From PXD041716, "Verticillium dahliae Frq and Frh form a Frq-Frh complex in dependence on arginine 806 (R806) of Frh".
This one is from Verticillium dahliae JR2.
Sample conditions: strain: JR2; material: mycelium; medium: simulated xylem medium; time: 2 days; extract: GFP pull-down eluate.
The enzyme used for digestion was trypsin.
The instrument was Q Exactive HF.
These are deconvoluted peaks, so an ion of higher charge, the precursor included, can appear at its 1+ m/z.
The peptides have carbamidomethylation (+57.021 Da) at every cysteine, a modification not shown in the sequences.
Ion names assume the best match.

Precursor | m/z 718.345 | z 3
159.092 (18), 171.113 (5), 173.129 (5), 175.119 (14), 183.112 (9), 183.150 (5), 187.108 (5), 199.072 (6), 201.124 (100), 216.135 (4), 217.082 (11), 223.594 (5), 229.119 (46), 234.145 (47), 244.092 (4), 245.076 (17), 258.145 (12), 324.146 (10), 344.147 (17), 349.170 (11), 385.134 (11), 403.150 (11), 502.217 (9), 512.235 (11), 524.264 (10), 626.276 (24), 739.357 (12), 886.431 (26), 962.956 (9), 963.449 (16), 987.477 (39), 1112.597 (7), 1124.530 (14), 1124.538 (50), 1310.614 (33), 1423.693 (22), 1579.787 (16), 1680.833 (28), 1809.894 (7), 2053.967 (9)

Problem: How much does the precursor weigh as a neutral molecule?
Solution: Evaluating 3 × (m/z − 1.00728) gives 2152.013 Da.

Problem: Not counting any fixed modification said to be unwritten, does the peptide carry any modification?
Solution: The answer is no.

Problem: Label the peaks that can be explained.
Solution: y2 +SK at 234.15, y3 +D at 349.17, y4 +Y at 512.24, y5 +N at 626.28, y6 +L at 739.36, y7 +F at 886.43, y8 +T at 987.48, y9 +H at 1124.54, y10 +W at 1310.61, y11 +L at 1423.69, y13 +GV at 1579.79, y14 +T at 1680.83, y15 +E at 1809.89, y16++ +D at 962.96, y17 +E at 2053.97, b2 +VE at 229.12, b3 +D at 344.15, y2-H2O at 216.14, a2 at 201.12, internal ED-CO at 217.08, internal ED at 245.08, internal TGV at 258.15, internal WH at 324.15, imm(W) at 159.09, y16++ isotope at 963.45

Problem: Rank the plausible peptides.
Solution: VEDETGVLWHTFLNYDSK
Confidence: 99%

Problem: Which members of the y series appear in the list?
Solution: y2, y3, y4, y5, y6, y7, y8, y9, y10, y11, y13, y14, y15, y16 and y17.

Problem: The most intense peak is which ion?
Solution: The signal at m/z 201.124 is annotated a2: the first 2 residues (VE), charge 1+, minus CO.